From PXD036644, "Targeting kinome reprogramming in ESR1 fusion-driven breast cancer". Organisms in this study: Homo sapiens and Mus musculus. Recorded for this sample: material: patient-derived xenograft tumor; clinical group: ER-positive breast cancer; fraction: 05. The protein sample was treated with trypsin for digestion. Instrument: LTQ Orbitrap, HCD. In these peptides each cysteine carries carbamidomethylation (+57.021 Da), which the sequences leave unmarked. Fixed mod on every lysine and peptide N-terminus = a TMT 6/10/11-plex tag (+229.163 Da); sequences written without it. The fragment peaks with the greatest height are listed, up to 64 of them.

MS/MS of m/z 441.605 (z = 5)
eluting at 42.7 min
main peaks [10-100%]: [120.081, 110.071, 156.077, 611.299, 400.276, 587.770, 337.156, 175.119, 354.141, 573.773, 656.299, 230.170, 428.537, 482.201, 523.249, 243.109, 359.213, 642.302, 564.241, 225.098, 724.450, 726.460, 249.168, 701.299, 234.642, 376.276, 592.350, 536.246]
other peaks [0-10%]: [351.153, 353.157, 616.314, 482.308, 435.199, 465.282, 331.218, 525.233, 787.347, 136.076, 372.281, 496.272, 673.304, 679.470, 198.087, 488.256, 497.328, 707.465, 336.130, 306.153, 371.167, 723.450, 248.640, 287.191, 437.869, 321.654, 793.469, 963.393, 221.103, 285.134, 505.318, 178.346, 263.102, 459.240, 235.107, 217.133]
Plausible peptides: {"EHDYRDEHFDFIQSH": "99%"}
PTMs: only the fixed ones
Molecular formula: C95[13C]4H135N26[15N]O31
Intensity explained: 59%
Backbone bonds with an ion: 10 of 14
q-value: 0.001
Cleavage: one end was not made by the enzyme
Order not fixed by the main ion series: Y4-D6, F9-D10, F11-I12
Fragment matches: 110.071 imm(H), 120.081 imm(F), 136.076 imm(Y), 156.077 y1, 225.098 y2-H2O, 230.170 intact tag, 235.107 int(FD-CO), 243.109 y2, 248.640 b2(2+), 263.102 int(FD), 285.134 int(HF), 306.153 b3(2+), 331.218 a1, 353.157 y3-H2O, 354.141 y3-NH3, 359.213 b1, 371.167 y3, 435.199 int(DYR), 437.869 b8(3+), 496.272 b2, 523.249 b6(2+), 525.233 b10(3+), 564.241 int(YRDE), 587.770 b7(2+), 611.299 b3, 656.299 b8(2+), 787.347 b10(2+)